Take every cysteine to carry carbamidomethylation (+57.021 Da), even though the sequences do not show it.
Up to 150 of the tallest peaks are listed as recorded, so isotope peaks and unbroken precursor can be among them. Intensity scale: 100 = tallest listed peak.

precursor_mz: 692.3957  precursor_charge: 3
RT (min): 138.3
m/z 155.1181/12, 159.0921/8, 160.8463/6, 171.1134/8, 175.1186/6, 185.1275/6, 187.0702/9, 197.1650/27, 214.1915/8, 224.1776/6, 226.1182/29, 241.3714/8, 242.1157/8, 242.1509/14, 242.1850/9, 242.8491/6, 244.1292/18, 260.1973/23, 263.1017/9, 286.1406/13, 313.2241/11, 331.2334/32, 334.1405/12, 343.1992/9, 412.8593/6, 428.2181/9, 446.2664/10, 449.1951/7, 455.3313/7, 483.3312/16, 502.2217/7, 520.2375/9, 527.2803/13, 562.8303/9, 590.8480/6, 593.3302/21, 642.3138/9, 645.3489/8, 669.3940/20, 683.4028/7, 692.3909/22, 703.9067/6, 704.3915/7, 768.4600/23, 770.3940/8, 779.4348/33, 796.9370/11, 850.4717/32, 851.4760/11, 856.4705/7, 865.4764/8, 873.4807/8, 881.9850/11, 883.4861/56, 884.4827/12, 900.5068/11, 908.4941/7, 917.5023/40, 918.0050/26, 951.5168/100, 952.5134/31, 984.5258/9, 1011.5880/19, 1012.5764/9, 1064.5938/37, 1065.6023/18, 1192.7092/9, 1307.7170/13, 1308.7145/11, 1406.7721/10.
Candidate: KIAGLGEVDKITASVFDALK
Confidence in the match: very strong, 99%
Elemental formula: C94H159N23O29 | Precursor mass error: -1.0 ppm | Species: Cupriavidus metallidurans | Neutral mass: 2074.165 Da | Order taken from the database: K1-I2, G4-L5, G6-E7, S14-V15, L19-K20
Matched peaks: 171.1134 -> internal GL, 185.1275 -> internal IA, 187.0702 -> internal GE, 214.1915 -> a2, 224.1776 -> b2-H2O, 242.1509 -> internal IAG, 242.1850 -> b2, 244.1292 -> internal DK, 260.1973 -> y2, 263.1017 -> internal FD, 286.1406 -> internal GEV, 313.2241 -> b3, 331.2334 -> y3, 334.1405 -> internal FDA, 343.1992 -> internal VDK, 446.2664 -> y4, 455.3313 -> a5, 483.3312 -> b5, 562.8303 -> b11++, 593.3302 -> y5, 645.3489 -> y12-H2O++, 669.3940 -> b7, 683.4028 -> b14-H2O++, 703.9067 -> y13++, 768.4600 -> b8, 779.4348 -> y7, 796.9370 -> y15++, 850.4717 -> y8, 851.4760 -> y8 iso1, 865.4764 -> b9-H2O, 873.4807 -> y17-NH3++, 881.9850 -> y17++, 883.4861 -> b9, 884.4827 -> b9 iso1, 908.4941 -> b18++, 917.5023 -> y18++, 918.0050 -> y18++ iso1, 951.5168 -> y9, 952.5134 -> y9 iso1, 1011.5880 -> b10, 1064.5938 -> y10, 1065.6023 -> y10 iso1, 1192.7092 -> y11, 1307.7170 -> y12, 1308.7145 -> y12 iso1, 1406.7721 -> y13

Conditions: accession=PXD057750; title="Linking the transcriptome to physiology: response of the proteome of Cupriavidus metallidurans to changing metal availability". Taxon: Cupriavidus metallidurans CH34. Sample details: medium: Tris-buffered mineral salt medium with sodium gluconate. Cleavage enzyme: trypsin. Acquisition details: instrument Orbitrap Exploris 480, fragmentation HCD.